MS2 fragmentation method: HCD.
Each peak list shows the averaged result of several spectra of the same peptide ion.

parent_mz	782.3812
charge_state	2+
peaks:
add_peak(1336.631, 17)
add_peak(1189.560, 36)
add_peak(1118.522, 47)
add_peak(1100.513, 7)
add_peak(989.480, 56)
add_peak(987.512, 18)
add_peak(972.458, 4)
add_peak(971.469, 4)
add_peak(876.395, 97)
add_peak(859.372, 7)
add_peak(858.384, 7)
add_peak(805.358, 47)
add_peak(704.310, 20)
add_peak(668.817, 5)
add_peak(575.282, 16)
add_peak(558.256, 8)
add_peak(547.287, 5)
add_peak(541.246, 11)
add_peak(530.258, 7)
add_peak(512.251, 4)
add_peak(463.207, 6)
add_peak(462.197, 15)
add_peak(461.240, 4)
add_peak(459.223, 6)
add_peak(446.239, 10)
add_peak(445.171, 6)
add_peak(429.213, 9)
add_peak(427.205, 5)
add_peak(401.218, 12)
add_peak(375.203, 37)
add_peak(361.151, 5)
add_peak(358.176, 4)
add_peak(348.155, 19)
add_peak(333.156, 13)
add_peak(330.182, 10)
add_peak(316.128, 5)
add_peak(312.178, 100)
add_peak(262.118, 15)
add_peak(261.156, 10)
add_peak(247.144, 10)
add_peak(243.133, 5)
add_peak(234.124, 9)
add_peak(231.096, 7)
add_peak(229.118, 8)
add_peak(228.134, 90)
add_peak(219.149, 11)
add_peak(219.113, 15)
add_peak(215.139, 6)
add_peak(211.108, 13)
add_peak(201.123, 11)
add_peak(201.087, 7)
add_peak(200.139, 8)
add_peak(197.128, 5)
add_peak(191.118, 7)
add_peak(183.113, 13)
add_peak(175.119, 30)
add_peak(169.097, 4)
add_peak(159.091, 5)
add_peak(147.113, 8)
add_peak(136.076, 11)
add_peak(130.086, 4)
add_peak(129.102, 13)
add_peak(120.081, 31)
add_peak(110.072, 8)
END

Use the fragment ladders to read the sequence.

The neutral mass calculated from the precursor m/z 782.3812 and charge 2+ is 1562.748 Da.

y-ion series, C-terminus onward, starting at 19.018 (water plus a proton):
y1 175.119: +156.101 = R
y2 312.178: +137.059 = H
y3 427.205: +115.027 = D
y4 541.246: +114.041 = N
y5 704.310: +163.064 = Y
y6 805.358: +101.048 = T
y7 876.395: +71.037 = A
y8 989.480: +113.085 = L/I
y9 1118.522: +129.042 = E
y10 1189.560: +71.038 = A
y11 1336.631: +147.071 = F
Delta mass, final y ion to intact peptide (MH+): 227.12 = a gap that could be A + R, or L/I + N, or Q + V

Take a proton (1.007) as the start and read the b series from the N-terminus:
b2 228.134: +227.127 = a gap that could be A + R, or L/I + N, or Q + V
b3 375.203: +147.069 = F
b4 446.239: +71.036 = A
b5 575.282: +129.043 = E

Result: [227.127]FAELATYNDHR, incomplete where a mass is shown. Each L may be isoleucine.

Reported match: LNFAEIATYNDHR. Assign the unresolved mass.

The gap of 227.127 is LN, calculated 227.127.
Calculated mass 1562.748 Da; observed 1562.748 Da.

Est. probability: 99%
Assignments: 312.178 (y(2)), 876.395 (y(7)), 228.134 (b(2)), 989.480 (y(8)), 805.358 (y(6)), 1118.522 (y(9)), 375.203 (b(3)), 1189.560 (y(10)), 120.081 (imm F), 175.119 (y(1)), 704.310 (y(5)), 348.155 (internal-FAE), 1336.631 (y(11)), 575.282 (b(5)), 219.113 (internal-FA), 462.197 (internal-NFAE), 262.118 (internal-NF), 211.108 (b(2)-NH3), 333.156 (internal-NFA), 136.076 (imm Y), 541.246 (y(4)), 446.239 (b(4)), 234.124 (internal-NF-CO), 429.213 (b(4)-NH3), 200.139 (a(2)), 110.072 (imm H), 558.256 (b(5)-NH3), 1100.513 (y(9)-H2O), 191.118 (internal-FA-CO), 858.384 (y(7)-H2O), 859.372 (y(7)-NH3), 201.087 (internal-AE), 215.139 (internal-EI-CO), 463.207 (internal-NFAE isotope), 243.133 (internal-EI), 547.287 (a(5)), 427.205 (y(3)), 668.817 (y(11)++), 461.240 (internal-FAEI), 358.176 (b(3)-NH3), 972.458 (y(8)-NH3), 971.469 (y(8)-H2O)